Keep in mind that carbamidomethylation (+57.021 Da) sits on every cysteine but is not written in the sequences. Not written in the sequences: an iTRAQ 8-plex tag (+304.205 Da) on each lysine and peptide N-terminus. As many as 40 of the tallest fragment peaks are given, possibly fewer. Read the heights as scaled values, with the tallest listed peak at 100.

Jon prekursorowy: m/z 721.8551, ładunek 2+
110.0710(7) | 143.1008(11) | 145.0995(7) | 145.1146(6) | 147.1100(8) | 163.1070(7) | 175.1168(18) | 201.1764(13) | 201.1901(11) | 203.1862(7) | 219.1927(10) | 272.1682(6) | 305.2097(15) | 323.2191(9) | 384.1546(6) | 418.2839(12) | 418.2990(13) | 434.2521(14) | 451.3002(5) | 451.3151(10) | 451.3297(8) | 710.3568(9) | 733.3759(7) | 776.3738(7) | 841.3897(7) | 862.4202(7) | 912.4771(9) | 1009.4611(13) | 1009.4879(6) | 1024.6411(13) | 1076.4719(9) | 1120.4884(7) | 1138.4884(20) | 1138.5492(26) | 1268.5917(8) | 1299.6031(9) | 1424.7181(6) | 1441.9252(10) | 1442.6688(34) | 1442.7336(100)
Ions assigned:
  175.1168 y1
  305.2097 intact tag
  434.2521 b1
  710.3568 b3
  1268.5917 b8
  733.3759 y6
  841.3897 b4
  862.4202 y7
  1009.4879 y8
Best hit: EFEMALQDR
Confidence: 0.90
Elemental formula: C55[13C]7H99N16[15N]O20S; Precursor mass error: -15.4 ppm; Matched intensity: 18%; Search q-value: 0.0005; Measured neutral mass: 1441.696 Da; Residues whose order the peaks leave open: A5-D8

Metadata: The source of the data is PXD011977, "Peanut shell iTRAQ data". Sampled organism(s): Arachis hypogaea. Sample conditions: run type: fraction series; material: shell; extract: high-pH reversed-phase peptide fraction; itraq channels: mixed treatment conditions. Protein digestion was performed with trypsin. These spectra were measured on TripleTOF 5600.